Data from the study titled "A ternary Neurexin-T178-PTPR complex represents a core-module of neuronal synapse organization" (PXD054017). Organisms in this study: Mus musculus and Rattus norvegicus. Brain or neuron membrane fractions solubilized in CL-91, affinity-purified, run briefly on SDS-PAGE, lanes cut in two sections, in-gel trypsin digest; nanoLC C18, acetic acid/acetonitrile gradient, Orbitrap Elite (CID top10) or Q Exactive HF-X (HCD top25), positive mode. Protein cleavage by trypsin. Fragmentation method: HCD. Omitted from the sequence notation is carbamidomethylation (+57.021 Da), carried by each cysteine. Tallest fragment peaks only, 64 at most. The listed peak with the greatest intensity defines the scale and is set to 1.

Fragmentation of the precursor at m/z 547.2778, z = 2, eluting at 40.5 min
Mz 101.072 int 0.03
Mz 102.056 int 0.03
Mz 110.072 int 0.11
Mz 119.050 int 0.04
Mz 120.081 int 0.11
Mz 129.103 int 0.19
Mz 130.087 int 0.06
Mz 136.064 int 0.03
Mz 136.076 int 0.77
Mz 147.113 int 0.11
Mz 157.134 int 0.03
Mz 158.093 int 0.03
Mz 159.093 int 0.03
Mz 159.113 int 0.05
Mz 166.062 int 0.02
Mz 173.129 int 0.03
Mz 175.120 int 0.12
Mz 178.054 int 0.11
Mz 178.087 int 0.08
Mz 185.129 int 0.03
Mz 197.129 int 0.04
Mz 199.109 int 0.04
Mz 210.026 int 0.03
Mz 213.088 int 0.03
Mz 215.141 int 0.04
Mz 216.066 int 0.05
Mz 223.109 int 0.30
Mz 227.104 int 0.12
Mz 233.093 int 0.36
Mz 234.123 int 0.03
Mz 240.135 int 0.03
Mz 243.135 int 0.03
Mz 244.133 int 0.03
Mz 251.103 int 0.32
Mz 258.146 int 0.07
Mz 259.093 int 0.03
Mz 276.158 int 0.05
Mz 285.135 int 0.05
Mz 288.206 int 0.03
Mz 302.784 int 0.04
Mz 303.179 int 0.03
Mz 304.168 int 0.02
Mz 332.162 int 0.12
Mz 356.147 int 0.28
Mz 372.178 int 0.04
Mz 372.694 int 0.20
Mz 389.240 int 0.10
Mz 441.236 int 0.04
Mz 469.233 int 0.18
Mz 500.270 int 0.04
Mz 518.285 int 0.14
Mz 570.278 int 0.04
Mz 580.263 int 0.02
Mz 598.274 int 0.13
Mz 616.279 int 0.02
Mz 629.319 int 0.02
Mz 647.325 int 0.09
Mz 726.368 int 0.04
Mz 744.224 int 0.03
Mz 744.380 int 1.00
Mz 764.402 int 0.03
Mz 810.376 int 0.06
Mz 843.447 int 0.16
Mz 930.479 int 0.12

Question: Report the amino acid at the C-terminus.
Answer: K, lysine.

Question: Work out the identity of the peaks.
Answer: 147.113 [y1 +K] | 276.158 [y2 +E] | 389.240 [y3 +L] | 518.285 [y4 +E] | 647.325 [y5 +E] | 744.380 [y6 +P] | 372.694 [y6²⁺] | 843.447 [y7 +V] | 930.479 [y8 +S] | 251.103 [b2 +YS] | 129.103 [y1-H2O] | 130.087 [y1-NH3] | 258.146 [y2-H2O] | 500.270 [y4-H2O] | 629.319 [y5-H2O] | 726.368 [y6-H2O] | 233.093 [b2-H2O] | 332.162 [b3-H2O] | 223.109 [a2] | 197.129 [int(VP)] | 199.109 [int(PE-CO)] | 215.141 [int(EL-CO)] | 227.104 [int(PE)] | 243.135 [int(EL)] | 259.093 [int(EE)] | 356.147 [int(PEE)] | 372.178 [int(EEL)] | 469.233 [int(PEEL)] | 598.274 [int(PEELE)] | 102.056 [imm. E] | 136.076 [imm. Y]

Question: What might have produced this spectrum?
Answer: YSVPEELEK, very strong